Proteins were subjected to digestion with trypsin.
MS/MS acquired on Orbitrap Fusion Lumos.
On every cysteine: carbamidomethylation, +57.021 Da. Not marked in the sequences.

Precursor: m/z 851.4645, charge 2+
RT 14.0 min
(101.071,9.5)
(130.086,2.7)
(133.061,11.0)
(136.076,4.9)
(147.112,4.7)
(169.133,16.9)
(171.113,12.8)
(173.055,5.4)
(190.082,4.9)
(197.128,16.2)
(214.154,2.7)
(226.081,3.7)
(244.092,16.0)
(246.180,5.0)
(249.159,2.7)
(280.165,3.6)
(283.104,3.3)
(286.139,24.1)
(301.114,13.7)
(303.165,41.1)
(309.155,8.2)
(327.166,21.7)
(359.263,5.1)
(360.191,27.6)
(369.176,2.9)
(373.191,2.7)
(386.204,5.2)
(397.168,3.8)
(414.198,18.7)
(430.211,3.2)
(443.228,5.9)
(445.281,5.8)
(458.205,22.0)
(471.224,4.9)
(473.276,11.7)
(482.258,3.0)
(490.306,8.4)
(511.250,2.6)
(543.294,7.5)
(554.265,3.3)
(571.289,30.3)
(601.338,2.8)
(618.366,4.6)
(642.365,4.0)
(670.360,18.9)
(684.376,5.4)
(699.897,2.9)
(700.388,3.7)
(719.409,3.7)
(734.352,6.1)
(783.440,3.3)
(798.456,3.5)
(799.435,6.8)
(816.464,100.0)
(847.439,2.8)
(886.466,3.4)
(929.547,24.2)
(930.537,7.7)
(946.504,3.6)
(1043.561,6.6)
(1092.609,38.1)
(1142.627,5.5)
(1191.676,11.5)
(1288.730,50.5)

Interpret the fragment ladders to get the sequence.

The precursor m/z of 851.4645 at charge 2+ translates to a neutral mass of 1700.914 Da.

y-ion series, C-terminus onward, starting at 19.018 (water plus a proton):
y1 147.112: +128.094 = K
y2 246.180: +99.068 = V
y3 359.263: +113.083 = L/I
y4 490.306: +131.043 = M
y5 618.366: +128.060 = Q
y6 719.409: +101.043 = T
y7 816.464: +97.055 = P
y8 929.547: +113.083 = L/I
y9 1092.609: +163.062 = Y
y10 1191.676: +99.067 = V
y11 1288.730: +97.054 = P
Final y -> MH+: 413.19 = an unread stretch

For the b series, read from the N-terminus and start from a proton (1.007):
b2 171.113: +170.106 = a gap, perhaps A + V, or G + L/I
b3 286.139: +115.026 = D
b4 414.198: +128.059 = Q
b5 511.250: +97.052 = P
b? 886.466: +375.216 = an unread stretch

Together the steps give <gap 170.106>DQPVYLPTQMLVK, with each open stretch written as its mass. Leu and Ile weigh the same, so both are written L.

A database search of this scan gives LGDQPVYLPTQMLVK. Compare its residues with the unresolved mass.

170.106: LG, 170.106 by calculation
The peptide's calculated mass is 1700.917 Da.

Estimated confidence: 0.99
Fragment matches:
816.464 → y7
1288.730 → y11
1092.609 → y9
571.289 → int PTQML
360.191 → int PVY
929.547 → y8
286.139 → b3
458.205 → int PTQM
327.166 → int PTQ
670.360 → int PTQMLV
414.198 → b4
169.133 → int PV-CO
197.128 → int PV
244.092 → int DQ
301.114 → int GDQ
171.113 → b2
473.276 → y4-NH3
1191.676 → y10
101.071 → imm(Q)
490.306 → y4
309.155 → int PTQ-H2O
799.435 → y7-NH3
173.055 → int GD
386.204 → a4
359.263 → y3
246.180 → y2
136.076 → imm(Y)
147.112 → y1
618.366 → y5
397.168 → b4-NH3
719.409 → y6
700.388 → y12-NH3^2+
798.456 → y7-H2O
886.466 → b8
699.897 → y12-H2O^2+
601.338 → y5-NH3
130.086 → y1-NH3
373.191 → int QML
511.250 → b5